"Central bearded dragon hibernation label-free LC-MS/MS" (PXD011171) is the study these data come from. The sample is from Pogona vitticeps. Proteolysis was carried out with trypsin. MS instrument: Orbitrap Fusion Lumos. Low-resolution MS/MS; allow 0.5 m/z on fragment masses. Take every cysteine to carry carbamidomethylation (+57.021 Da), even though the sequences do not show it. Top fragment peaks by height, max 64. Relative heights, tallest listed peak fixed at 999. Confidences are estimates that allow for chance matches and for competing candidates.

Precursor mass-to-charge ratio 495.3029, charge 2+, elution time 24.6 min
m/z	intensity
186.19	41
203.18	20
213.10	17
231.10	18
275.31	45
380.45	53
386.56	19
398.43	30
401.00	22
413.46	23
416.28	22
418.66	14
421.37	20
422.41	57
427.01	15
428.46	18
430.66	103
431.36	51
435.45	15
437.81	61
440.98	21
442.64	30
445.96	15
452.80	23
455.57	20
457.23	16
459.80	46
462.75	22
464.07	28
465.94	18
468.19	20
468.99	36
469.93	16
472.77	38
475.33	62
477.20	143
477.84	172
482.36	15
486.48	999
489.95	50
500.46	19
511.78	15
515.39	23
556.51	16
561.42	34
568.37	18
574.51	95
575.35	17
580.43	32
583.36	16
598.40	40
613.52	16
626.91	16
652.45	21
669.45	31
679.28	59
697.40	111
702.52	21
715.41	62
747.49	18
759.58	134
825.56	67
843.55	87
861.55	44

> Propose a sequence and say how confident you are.
ETGKVTVKK [99%]

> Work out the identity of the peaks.
275.31 y2; 475.33 y4; 574.51 y5; 702.52 y6; 759.58 y7; 380.45 y7²⁺; 430.66 y8²⁺; 416.28 b4; 515.39 b5; 715.41 b7; 843.55 b8; 598.40 b6-H2O; 697.40 b7-H2O; 825.56 b8-H2O; 486.48 precursor-H2O²⁺; 575.35 y5 13C

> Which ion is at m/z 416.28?
m/z 416.28 is assigned as b4, that is, the first 4 residues (ETGK), charge 1+.